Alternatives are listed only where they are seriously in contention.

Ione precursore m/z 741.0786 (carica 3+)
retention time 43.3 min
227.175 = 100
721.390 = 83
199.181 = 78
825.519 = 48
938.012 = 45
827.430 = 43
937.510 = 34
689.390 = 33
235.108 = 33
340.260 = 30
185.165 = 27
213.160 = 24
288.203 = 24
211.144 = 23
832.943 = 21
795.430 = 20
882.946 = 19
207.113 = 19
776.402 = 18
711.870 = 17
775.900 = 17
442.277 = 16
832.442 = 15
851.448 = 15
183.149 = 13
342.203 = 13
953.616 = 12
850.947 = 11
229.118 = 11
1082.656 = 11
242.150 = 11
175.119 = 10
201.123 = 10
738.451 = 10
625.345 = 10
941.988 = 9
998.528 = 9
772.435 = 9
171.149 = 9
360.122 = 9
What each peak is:
- 175.119: y1
- 288.203: y2
- 825.519: y7
- 953.616: y8
- 1082.656: y9
- 721.390: y12 2+
- 827.430: y14 2+
- 227.175: b2
- 340.260: b3
- 689.390: y12-CH4SO 2+
- 795.430: y14-CH4SO 2+
- 882.946: y15-H2O 2+
- 199.181: a2
- 185.165: internal-LV-CO
- 201.123: internal-VE-CO
- 213.160: internal-LV
- 229.118: internal-VE
- 342.203: internal-LVE
- 360.122: internal-DPM(+15.99)
Matches:
* LLLVEPDPM(+15.99)DEKPVIVEIR [firm]
PTMs: oxidation on M9; Formula: C100H169N23O31S; Calculated monoisotopic mass: 2220.2076 Da; Cleavages seen: 9 of 18; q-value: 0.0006; Organism: Coprothermobacter proteolyticus; Observed mass: 2220.214 Da; Order taken from the database: V4-E5, P6-D7, P8-D10, P13-E17

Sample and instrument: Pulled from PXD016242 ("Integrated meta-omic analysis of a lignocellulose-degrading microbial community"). Conditions of this sample: organism: SEM1b microbial consortium (Ruminiclostridium thermocellum, Coprothermobacter proteolyticus, Methanothermobacter thermautotrophicus and others); material: cells from culture; medium: spruce cellulose medium; time: 38 h. The protease used was trypsin. Data were collected with HCD fragmentation on Q Exactive.